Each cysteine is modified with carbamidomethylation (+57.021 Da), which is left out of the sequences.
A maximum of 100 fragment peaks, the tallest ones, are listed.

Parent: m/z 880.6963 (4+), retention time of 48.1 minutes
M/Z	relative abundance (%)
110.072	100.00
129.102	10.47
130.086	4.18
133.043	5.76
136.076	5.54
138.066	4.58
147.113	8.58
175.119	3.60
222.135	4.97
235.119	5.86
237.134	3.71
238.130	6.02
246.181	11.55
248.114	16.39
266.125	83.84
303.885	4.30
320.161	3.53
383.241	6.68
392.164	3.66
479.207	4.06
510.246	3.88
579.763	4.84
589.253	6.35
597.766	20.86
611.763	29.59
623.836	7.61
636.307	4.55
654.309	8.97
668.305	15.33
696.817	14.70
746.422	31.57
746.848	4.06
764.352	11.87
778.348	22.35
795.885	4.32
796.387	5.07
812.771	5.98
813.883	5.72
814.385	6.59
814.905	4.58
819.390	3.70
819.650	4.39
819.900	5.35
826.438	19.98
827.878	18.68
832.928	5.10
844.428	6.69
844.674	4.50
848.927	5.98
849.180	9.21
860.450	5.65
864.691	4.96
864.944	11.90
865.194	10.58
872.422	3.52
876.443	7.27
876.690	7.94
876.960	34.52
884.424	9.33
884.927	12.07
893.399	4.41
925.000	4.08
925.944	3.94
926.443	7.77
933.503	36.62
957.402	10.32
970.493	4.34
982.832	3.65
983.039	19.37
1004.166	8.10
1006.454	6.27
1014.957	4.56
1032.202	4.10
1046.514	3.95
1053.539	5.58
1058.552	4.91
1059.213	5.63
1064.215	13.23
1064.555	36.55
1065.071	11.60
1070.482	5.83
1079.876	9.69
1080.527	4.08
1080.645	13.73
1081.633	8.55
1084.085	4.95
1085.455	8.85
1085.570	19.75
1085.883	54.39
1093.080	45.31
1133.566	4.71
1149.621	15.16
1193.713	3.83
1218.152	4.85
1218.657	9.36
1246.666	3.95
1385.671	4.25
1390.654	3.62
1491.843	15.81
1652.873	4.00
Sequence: AGHPFM[Oxidation]WNQHLGYVLTCPSNLGTGLRGGVHVK
ID confidence: almost certain
Could also be: none
Error: +3.1 ppm
Bond coverage: 16 of 31
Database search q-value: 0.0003
Protein: Creatine kinase M-type (CKM, P06732)
Protein's organism: Homo sapiens
Measured neutral mass: 3518.756 Da
Fragment annotation: 110.07 (imm(H)) | 129.10 (y1-H2O+) | 130.09 (y1-NH3+) | 133.04 (imm(C(cam))) | 136.08 (imm(Y)) | 147.11 (y1+) | 235.12 (int(HP)) | 237.13 (int(VH)) | 238.13 (a3+) | 246.18 (y2+) | 248.11 (b3-H2O+) | 266.13 (b3+) | 320.16 (int(GYV)) | 383.24 (y3+) | 392.16 (int(PFM[Oxidation])) | 479.21 (b8++) | 510.25 (b5+) | 611.76 (b10++) | 668.31 (b11++) | 696.82 (b12++) | 746.42 (y15++) | 778.35 (b13++) | 826.44 (y16++) | 827.88 (b14++) | 864.69 (parent-CH4SO++++) | 864.94 (parent-CH4SO++++ isotope) | 865.19 (parent-CH4SO++++ 2nd isotope) | 876.44 (parent-NH3++++) | 876.69 (parent-NH3++++ isotope) | 876.96 (y17++) | 884.42 (b15++) | 884.93 (b15++ isotope) | 893.40 (b8-CH4SO+) | 925.94 (b16-H2O++) | 926.44 (b16-NH3++) | 933.50 (y18++) | 957.40 (b8+) | 983.04 (y19++) | 1004.17 (y27+++) | 1006.45 (b17-NH3++) | 1014.96 (b17++) | 1046.51 (b29+++) | 1085.46 (b9+) | 1093.08 (y21++) | 1149.62 (y22++) | 1193.71 (y12+) | 1218.15 (y23++) | 1218.66 (y23++ isotope) | 1491.84 (y15+)

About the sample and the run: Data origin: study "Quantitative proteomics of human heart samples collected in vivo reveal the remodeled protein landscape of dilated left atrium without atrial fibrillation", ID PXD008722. Sample organism: Homo sapiens. Protease: trypsin. Instrument and fragmentation method: Q Exactive, HCD.